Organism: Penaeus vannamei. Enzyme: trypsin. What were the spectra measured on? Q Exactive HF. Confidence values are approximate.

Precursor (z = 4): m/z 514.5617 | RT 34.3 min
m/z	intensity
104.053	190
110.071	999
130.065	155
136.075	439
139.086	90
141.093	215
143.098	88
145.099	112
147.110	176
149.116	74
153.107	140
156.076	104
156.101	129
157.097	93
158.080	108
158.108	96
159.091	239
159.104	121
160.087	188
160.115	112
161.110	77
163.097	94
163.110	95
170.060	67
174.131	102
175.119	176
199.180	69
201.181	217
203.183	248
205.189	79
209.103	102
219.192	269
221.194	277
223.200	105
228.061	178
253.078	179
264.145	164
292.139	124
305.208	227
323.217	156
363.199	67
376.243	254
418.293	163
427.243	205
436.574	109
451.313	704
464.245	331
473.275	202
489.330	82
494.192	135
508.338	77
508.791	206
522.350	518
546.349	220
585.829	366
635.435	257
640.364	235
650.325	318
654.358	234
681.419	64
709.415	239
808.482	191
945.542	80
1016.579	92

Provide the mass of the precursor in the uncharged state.
2054.218 Da, i.e. (m/z − 1.00728) × 4.

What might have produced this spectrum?
[iTRAQ8plex]-AIGYVHAPGHIIAK[iTRAQ8plex]
Match confidence: 99%

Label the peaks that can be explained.
110.07 (imm(H)), 136.08 (imm(Y)), 209.10 (HA internal), 292.14 (PGH internal), 376.24 (b1), 436.57 (b10^3), 451.31 (y1), 473.28 (b6^2), 489.33 (b2), 508.79 (b7^2), 522.35 (y2), 546.35 (b3), 585.83 (b9^2), 635.44 (y3), 654.36 (b10^2), 681.42 (a4), 709.42 (b4), 808.48 (b5), 945.54 (b6), 1016.58 (b7)

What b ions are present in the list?
b1, b2, b3, b4, b5, b6, b7, b9 and b10.